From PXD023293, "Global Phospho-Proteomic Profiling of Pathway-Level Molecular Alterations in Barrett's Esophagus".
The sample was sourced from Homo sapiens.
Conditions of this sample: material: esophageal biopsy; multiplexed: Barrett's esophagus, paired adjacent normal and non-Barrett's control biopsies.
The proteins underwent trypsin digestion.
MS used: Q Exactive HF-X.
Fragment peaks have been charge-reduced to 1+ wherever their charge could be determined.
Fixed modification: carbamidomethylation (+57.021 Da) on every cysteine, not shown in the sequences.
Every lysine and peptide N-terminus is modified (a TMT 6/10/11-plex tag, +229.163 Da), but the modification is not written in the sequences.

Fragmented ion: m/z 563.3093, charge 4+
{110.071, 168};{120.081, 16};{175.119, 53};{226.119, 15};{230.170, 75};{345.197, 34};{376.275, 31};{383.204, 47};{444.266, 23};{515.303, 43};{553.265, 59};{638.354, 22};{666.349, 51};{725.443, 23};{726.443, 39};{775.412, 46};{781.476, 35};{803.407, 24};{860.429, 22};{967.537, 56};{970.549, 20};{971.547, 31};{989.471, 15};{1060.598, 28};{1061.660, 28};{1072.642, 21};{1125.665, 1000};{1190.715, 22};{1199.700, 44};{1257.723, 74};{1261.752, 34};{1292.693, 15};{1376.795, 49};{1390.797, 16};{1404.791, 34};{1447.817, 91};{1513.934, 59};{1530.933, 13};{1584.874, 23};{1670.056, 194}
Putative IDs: {"YCLHGEAGKEAAEK": "99%"}
Mods: only the fixed ones
Chemical formula: C90[13C]12H163N22[15N]3O29S
Monoisotopic mass: 2249.2083 Da
Precursor mass error: -0.1 ppm
Bonds covered: 7 of 13
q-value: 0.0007
Protein's organism: Homo sapiens
Neutral mass: 2249.208 Da
Residues whose order the peaks leave open: Y1-C2, G8-E13
Labelled peaks:
- 110.07: H immonium
- 1447.82: y_10
- 230.17: cleaved tag
- 553.27: b_2
- 666.35: b_3
- 775.41: a_4
- 1261.75: y_8
- 376.28: y_1
- 803.41: b_4
- 1584.87: y_11
- 638.35: a_3
- 860.43: b_5
- 1190.72: y_7
- 1390.80: y_9
- 989.47: b_6